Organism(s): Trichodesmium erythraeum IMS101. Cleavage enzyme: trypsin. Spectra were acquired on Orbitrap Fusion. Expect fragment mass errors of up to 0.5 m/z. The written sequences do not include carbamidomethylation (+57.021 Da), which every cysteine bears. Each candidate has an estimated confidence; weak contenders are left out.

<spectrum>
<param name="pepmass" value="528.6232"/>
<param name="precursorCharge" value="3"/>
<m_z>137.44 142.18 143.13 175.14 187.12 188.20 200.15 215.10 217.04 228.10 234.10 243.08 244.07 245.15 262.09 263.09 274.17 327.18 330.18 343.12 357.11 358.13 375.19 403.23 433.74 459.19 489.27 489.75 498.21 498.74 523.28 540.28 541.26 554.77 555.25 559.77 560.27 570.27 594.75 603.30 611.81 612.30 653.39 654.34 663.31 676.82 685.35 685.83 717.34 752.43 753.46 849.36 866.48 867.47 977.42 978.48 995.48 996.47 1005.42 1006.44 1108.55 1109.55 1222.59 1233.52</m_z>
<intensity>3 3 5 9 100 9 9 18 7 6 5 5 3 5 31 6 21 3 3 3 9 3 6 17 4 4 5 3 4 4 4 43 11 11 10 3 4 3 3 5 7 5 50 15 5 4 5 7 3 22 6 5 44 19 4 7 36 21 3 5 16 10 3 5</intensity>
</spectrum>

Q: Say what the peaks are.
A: 175.14 = y1+ | 187.12 = a2+ | 215.10 = b2+ | 274.17 = y2+ | 403.23 = y3+ | 433.74 = y7++ | 459.19 = b4-NH3+ | 498.21 = y8++ | 540.28 = y4+ | 541.26 = y4+ isotope | 554.77 = y9++ | 611.81 = y10++ | 653.39 = y5+ | 654.34 = y5+ isotope | 685.35 = y11++ | 752.43 = y6+ | 753.46 = y6+ isotope | 866.48 = y7+ | 867.47 = y7+ isotope | 978.48 = y8-NH3+ | 995.48 = y8+ | 996.47 = y8+ isotope | 1108.55 = y9+ | 1109.55 = y9+ isotope | 1222.59 = y10+

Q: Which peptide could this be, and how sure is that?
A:
#1 TLFNLENVLHEVR | 99%